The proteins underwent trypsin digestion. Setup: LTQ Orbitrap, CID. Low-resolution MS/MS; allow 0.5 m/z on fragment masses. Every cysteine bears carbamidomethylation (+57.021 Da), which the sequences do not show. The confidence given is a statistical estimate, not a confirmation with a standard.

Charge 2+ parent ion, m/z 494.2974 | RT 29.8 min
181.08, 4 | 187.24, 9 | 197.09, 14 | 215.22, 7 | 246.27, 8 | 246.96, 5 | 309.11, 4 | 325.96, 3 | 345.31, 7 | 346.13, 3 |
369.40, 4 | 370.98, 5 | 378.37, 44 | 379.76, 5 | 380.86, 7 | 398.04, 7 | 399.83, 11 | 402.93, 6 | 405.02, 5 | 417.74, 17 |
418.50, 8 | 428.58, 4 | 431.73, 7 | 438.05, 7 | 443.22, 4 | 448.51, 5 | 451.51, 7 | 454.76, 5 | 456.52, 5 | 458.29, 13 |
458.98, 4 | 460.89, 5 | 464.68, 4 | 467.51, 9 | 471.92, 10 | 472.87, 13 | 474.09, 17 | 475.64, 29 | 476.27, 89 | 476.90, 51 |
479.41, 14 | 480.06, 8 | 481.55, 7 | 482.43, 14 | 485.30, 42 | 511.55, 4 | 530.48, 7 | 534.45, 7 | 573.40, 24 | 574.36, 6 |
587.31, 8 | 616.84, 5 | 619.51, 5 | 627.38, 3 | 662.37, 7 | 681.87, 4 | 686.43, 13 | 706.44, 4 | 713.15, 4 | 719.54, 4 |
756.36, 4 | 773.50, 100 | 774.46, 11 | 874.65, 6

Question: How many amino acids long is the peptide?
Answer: Number of residues: 9.

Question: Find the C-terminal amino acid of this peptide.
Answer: Arginine, written R.

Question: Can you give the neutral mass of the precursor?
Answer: The m/z less the proton mass (1.00728), all multiplied by 2, is 986.580 Da.

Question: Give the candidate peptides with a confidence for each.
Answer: ITSLDLVAR
Reliability: 99%
Alternative assignments: none close

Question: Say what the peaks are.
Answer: y2 (246.27); y3 (345.31); y4 (458.29); y5 (573.40); y6 (686.43); y7 (773.50); b2 (215.22); y7-18(2+) (378.37); b2-18 (197.09); a2 (187.24); precursor-18(2+) (485.30); y5 iso1 (574.36); y7 iso1 (774.46)

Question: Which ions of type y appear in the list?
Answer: y2, y3, y4, y5, y6 and y7.

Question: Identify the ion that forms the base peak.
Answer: The ion y7 accounts for m/z 773.50: the last 7 residues (SLDLVAR), charge 1+.